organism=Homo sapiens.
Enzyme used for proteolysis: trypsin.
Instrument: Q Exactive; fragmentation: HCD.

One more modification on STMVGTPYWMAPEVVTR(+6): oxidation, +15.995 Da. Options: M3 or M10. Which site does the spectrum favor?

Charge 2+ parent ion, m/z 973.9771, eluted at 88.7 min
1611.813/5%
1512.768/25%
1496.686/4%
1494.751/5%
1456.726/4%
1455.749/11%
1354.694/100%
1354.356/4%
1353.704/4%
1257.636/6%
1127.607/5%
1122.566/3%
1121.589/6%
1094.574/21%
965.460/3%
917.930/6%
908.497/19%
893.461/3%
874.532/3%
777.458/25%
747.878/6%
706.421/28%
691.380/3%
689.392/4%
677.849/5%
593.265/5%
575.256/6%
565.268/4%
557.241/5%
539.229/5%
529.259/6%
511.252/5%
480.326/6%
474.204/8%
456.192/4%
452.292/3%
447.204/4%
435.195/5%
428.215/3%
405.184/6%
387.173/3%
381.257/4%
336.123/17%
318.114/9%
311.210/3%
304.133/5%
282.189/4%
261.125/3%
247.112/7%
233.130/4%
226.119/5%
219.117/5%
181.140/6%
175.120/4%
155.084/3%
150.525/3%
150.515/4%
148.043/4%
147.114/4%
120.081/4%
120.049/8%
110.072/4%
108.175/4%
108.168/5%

Looking at y9 at 1094.574, y11 at 1354.694 and y13 at 1512.768, the match is with M3, not with M10. Result: site M3, STM(ox)VGTPYWMAPEVVTR(+6).

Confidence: 99%
Ion assignments: y1 181.140, internal-M(ox)V-CO 219.117, internal-PY-CO 233.130, internal-M(ox)V 247.112, internal-PY 261.125, y2 282.189, internal-M(ox)VG 304.133, b3-H2O 318.114, b3 336.123, y3 381.257, internal-TM(ox)VG 405.184, b5-CH4SO 428.215, b4 435.195, internal-PYW 447.204, b5-H2O 474.204, y4 480.326, b6-CH4SO 529.259, a6 565.268, b6-H2O 575.256, b6 593.265, y11++ 677.849, y6-NH3 689.392, y6 706.421, y13-H2O++ 747.878, y7 777.458, y8 908.497, precursor-NH3++ 965.460, y9 1094.574, y10 1257.636, y11 1354.694, y12 1455.749, y13-H2O 1494.751, y13 1512.768, y14 1611.813